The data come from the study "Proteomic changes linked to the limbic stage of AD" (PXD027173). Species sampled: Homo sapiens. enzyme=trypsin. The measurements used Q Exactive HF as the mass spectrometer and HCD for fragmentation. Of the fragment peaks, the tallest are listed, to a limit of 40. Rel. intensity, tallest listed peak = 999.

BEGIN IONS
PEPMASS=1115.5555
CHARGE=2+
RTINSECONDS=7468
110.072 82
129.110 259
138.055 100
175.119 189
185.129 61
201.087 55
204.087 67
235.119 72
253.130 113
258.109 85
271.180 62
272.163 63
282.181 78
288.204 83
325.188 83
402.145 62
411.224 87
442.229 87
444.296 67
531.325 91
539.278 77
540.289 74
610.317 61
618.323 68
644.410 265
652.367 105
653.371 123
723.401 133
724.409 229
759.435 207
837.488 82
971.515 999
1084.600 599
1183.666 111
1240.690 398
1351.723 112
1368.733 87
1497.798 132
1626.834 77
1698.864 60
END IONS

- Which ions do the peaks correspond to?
  y1 (175.119) | y2 (288.204) | y4 (444.296) | y5 (531.325) | y6 (644.410) | y7 (759.435) | y9 (971.515) | y10 (1084.600) | y11 (1183.666) | y12 (1240.690) | y13 (1368.733) | y14 (1497.798) | y15 (1626.834) | b2 (185.129) | b3 (272.163) | y2-NH3 (271.180) | y13-NH3 (1351.723) | internal AE (201.087) | internal EQ (258.109)

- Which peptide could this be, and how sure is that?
  ALSC[Carbamidomethyl]TAEEQGVLPDDLSGVIR
Posterior probability: 0.99
Close rivals: none

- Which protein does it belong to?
  Guanine nucleotide-binding protein G(i) subunit alpha-2 (GNAI2, P04899), residues 109 to 129.

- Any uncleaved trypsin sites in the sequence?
  Missed cleavages: none.

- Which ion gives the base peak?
  You are looking at y9 at m/z 971.515, which corresponds to the last 9 residues (PDDLSGVIR), charge 1+.

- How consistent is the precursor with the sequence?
  Calculated m/z 1115.5546 implies an error of +0.8 ppm.